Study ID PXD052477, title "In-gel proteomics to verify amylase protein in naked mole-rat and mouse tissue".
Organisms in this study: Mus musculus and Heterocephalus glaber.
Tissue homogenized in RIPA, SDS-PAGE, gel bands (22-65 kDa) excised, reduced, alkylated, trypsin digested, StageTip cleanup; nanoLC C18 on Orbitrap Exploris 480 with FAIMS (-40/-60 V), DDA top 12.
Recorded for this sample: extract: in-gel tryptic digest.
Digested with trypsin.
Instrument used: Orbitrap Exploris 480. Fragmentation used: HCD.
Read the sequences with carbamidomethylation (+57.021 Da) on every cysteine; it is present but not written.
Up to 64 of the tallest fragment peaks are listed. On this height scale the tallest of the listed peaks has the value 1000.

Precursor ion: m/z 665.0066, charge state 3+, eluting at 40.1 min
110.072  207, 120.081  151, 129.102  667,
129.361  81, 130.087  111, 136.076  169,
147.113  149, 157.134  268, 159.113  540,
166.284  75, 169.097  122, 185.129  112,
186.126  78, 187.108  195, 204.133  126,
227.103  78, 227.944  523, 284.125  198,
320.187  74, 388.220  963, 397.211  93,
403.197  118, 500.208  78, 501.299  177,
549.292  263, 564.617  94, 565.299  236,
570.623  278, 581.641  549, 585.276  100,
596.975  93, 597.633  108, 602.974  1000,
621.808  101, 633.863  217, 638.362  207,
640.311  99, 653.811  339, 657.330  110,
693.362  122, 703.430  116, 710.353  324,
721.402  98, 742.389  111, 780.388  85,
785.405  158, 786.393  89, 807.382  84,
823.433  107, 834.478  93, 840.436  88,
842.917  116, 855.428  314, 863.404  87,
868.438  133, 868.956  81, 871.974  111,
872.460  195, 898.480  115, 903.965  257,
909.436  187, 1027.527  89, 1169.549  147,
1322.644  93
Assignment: SVPPEGLAQSELM[+15.9949]HLPSGK
Conf.: 99%
Mods: oxidation on M13
Formula: C86H141N23O29S
Precursor mass error: -0.3 ppm
Matched intensity: 56%
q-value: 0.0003
Residues whose order the peaks leave open: S1-V2, P4-E5, G6-L7, Q9-S10, P16-S17
Annotation:
110.072  207 [imm. H], 120.081  151 [unknown], 129.102  667 [y1-18],
129.361  81 [unknown], 130.087  111 [y1-17], 136.076  169 [unknown],
147.113  149 [y1], 157.134  268 [unknown], 159.113  540 [a2],
166.284  75 [unknown], 169.097  122 [b2-18], 185.129  112 [unknown],
186.126  78 [y2-18], 187.108  195 [b2], 204.133  126 [y2],
227.103  78 [unknown], 227.944  523 [unknown], 284.125  198 [int. PEG],
320.187  74 [unknown], 388.220  963 [y4], 397.211  93 [int. PEGL],
403.197  118 [unknown], 500.208  78 [unknown], 501.299  177 [y5],
549.292  263 [unknown], 564.617  94 [unknown], 565.299  236 [int. PPEGLA],
570.623  278 [y16^3], 581.641  549 [unknown], 585.276  100 [unknown],
596.975  93 [unknown], 597.633  108 [unknown], 602.974  1000 [y17^3],
621.808  101 [y11^2], 633.863  217 [unknown], 638.362  207 [y6],
640.311  99 [unknown], 653.811  339 [unknown], 657.330  110 [y12^2],
693.362  122 [unknown], 703.430  116 [unknown], 710.353  324 [unknown],
721.402  98 [y7-64], 742.389  111 [y14^2], 780.388  85 [unknown],
785.405  158 [y7], 786.393  89 [unknown], 807.382  84 [unknown],
823.433  107 [y16-64^2], 834.478  93 [y8-64], 840.436  88 [unknown],
842.917  116 [b16-18^2], 855.428  314 [y16^2], 863.404  87 [unknown],
868.438  133 [unknown], 868.956  81 [unknown], 871.974  111 [unknown],
872.460  195 [unknown], 898.480  115 [y8], 903.965  257 [y17^2],
909.436  187 [unknown], 1027.527  89 [y9], 1169.549  147 [unknown],
1322.644  93 [unknown]